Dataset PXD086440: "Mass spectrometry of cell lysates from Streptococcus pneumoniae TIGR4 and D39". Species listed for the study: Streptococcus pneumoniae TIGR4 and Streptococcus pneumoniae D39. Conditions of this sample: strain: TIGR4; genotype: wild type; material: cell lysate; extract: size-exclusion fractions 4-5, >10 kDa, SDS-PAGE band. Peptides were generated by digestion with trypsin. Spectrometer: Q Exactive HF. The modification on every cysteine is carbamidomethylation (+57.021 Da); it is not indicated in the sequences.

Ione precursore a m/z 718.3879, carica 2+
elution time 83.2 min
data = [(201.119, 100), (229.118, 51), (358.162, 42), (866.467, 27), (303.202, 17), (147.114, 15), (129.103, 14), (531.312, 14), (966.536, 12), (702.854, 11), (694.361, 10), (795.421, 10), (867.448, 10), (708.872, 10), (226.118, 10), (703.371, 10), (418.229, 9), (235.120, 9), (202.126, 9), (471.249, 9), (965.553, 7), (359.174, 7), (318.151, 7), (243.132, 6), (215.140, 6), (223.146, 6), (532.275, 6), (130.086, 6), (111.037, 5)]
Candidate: DLELVATYLDGVK
Certainty: 99%
Close rivals: none in contention
Mods: none | Theoretical neutral mass: 1434.7606 Da | Precursor error: +0.4 ppm | Intensity explained: 50% | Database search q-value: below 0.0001 | Measured neutral mass: 1434.761 Da
Marked peaks: 129.103 is y1-18, 130.086 is y1-17, 147.114 is y1, 215.140 is int LE-28, 229.118 is b2, 243.132 is int LE, 303.202 is y3, 358.162 is b3, 418.229 is y4, 471.249 is b4, 531.312 is y5, 795.421 is y7, 866.467 is y8